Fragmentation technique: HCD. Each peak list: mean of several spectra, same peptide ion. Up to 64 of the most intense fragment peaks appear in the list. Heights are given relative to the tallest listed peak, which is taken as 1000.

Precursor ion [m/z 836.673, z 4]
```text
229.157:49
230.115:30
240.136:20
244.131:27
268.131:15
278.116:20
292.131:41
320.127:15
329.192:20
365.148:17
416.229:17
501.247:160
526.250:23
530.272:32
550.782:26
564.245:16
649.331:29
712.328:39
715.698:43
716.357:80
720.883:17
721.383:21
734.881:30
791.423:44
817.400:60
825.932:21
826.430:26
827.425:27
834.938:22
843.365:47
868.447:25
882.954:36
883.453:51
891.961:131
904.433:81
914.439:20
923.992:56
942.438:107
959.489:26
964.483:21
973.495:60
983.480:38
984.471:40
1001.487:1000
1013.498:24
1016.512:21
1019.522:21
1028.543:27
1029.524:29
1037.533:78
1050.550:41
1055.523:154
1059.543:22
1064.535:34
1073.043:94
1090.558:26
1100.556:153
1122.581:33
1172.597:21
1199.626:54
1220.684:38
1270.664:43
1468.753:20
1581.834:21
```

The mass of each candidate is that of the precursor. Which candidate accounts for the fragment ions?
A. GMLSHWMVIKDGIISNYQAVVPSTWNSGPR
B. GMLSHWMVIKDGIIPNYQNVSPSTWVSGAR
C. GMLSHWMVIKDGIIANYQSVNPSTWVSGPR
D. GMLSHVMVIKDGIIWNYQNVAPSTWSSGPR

Answer: A

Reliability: 0.99
Annotated peaks:
329.192: y3
416.229: y4
530.272: y5
716.357: y6
817.400: y7
904.433: y8
1001.487: y9
501.247: y9++
1100.556: y10
550.782: y10++
1199.626: y11
1270.664: y12
526.250: b5
712.328: b6
843.365: b7
942.438: b8
1055.523: b9
1468.753: b13
734.881: b13++
1581.834: b14
791.423: b14++
834.938: b15++
891.961: b16++
973.495: b17++
649.331: b17+++
1037.533: b18++
1073.043: b19++
715.698: b19+++
1122.581: b20++
983.480: y9-H2O
825.932: b15-H2O++
826.430: b15-NH3++
882.954: b16-H2O++
883.453: b16-NH3++
964.483: b17-H2O++
1064.535: b19-NH3++
914.439: a8
244.131: internal KD
278.116: internal NY
292.131: internal YQ
365.148: internal SNY
984.471: y9-H2O 13C